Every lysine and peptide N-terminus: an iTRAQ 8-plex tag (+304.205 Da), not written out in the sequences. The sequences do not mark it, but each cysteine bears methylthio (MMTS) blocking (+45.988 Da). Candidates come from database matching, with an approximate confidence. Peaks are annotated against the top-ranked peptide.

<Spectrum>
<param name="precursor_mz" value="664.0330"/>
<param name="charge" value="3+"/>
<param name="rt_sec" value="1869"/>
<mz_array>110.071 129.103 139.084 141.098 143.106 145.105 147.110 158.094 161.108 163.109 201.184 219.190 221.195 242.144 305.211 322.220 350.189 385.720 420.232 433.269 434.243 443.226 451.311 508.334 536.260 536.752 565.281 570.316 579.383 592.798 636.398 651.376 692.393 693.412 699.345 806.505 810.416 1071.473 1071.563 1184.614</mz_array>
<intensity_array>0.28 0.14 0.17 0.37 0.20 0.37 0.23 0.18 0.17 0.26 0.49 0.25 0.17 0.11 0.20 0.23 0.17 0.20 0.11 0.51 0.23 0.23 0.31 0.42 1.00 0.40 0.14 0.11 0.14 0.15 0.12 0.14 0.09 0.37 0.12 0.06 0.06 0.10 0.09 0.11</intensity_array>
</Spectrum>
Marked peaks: 451.311: y1 +K | 508.334: y2 +G | 579.383: y3 +A | 693.412: y4 +N | 806.505: y5 +I | 433.269: b1 +Q | 350.189: b3 2+ +HE | 443.226: b5 2+ +AD | 536.260: b7 2+ +AD | 592.798: b8 2+ +L | 110.071: imm(H) | 305.211: intact tag
Candidate peptides:
1) QHEADADLINAGK: 99%
Chemical formula: C71[13C]14H140N24[15N]2O28
Precursor error: +1.6 ppm
Matched intensity: 42%
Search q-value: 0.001
Order not shown by the fragments: H2-E3, A4-D5, A6-D7

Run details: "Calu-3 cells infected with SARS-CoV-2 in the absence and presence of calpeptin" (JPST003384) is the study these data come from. This sample is of Homo sapiens origin. The sample: strain: Calu-3; material: cells. The protease here was trypsin. Run on TripleTOF 5600.